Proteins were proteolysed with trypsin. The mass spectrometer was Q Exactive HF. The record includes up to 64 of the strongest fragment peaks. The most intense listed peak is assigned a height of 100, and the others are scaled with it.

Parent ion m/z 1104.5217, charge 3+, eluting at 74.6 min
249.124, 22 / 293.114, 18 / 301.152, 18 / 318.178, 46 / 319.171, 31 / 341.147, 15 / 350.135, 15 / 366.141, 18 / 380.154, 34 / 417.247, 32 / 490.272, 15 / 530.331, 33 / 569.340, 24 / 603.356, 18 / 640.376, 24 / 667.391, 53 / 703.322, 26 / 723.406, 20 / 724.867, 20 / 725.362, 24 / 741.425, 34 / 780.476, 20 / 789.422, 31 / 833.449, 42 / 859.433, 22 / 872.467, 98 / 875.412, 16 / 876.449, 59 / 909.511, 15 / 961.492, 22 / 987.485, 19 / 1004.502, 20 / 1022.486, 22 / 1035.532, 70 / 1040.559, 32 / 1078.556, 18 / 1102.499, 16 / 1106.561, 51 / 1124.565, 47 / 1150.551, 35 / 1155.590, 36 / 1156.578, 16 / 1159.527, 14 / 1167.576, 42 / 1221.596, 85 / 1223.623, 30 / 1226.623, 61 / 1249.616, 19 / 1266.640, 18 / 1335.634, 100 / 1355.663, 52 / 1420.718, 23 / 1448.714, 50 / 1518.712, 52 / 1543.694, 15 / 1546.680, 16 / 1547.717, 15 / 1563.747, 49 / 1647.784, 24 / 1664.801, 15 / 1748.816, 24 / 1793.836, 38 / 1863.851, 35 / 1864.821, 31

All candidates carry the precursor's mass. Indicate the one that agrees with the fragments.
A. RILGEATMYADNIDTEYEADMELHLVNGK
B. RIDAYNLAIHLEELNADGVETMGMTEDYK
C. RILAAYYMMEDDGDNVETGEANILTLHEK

Option: A; peptide: RILGEATMYADNIDTEYEADMELHLVNGK.

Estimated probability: 0.99
Labelled peaks: y3 +NGK = 318.178; y4 +V = 417.247; y5 +L = 530.331; y6 +H = 667.391; y7 +L = 780.476; y8 +E = 909.511; y9 +M = 1040.559; y10 +D = 1155.590; y11 +A = 1226.623; y12 +E = 1355.663; y13 +Y = 1518.712; y14 +E = 1647.784; y15 +T = 1748.816; y16 +D = 1863.851; b5 = 569.340; b6 +A = 640.376; b7 +T = 741.425; b8 +M = 872.467; b9 +Y = 1035.532; b10 +A = 1106.561; b11 +D = 1221.596; b12 +N = 1335.634; b13 +I = 1448.714; b13^2 = 724.867; b14 +D = 1563.747; b15 +T = 1664.801; b16 +E = 1793.836; y3-17 = 301.152; b7-18 = 723.406; int EY = 293.114; int YAD = 350.135; b13^2+i = 725.362